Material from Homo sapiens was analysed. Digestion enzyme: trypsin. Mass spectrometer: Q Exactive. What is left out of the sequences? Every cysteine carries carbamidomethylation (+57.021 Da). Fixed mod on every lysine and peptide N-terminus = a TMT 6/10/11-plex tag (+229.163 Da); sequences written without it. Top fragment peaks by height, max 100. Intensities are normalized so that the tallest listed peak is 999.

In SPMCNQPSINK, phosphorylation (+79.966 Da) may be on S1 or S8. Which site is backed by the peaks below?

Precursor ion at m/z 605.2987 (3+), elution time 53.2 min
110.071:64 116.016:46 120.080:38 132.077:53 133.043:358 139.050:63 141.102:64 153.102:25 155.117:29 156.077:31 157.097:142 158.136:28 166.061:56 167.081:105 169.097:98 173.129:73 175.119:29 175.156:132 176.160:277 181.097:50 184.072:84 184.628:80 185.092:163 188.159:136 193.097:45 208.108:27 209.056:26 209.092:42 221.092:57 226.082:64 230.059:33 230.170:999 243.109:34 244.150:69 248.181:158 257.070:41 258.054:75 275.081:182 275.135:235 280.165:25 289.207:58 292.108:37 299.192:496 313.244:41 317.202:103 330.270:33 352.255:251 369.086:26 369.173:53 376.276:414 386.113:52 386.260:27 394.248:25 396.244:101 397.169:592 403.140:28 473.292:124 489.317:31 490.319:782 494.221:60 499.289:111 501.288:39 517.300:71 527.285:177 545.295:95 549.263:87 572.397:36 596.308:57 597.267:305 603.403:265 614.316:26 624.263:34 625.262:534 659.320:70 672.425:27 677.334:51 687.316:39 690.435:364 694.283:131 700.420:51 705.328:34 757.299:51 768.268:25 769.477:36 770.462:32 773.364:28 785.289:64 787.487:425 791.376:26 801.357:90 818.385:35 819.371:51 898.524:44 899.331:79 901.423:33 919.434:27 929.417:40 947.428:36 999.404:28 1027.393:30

The peptide is S(+79.97)PMCNQPSINK; the site is S1. Judged by b1 at 397.169, b3 at 625.262 and y5 at 787.487, the fit is to S1 and not to S8.

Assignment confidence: 0.99
Assigned peaks: Imm-C(cam) at 133.04 | internal-PS-CO at 157.10 | internal-PS-H2O at 167.08 | internal-PS at 185.09 | intact tag at 230.17 | internal-NQ at 243.11 | internal-CN at 275.08 | a1 at 369.17 | y1 at 376.28 | y5²⁺ at 394.25 | b2-H3PO4 at 396.24 | b1 at 397.17 | internal-CNQ at 403.14 | y2-NH3 at 473.29 | y2 at 490.32 | b2 at 494.22 | b3-H3PO4 at 527.29 | a3 at 597.27 | y3 at 603.40 | b3 at 625.26 | y4-H2O at 672.43 | b4-H3PO4 at 687.32 | y4 at 690.44 | a4 at 757.30 | y5-H2O at 769.48 | y5-NH3 at 770.46 | b4 at 785.29 | y5 at 787.49 | b5-H3PO4 at 801.36 | y6-NH3 at 898.52 | b5 at 899.33 | b6-H3PO4 at 929.42 | a6 at 999.40 | b6 at 1027.39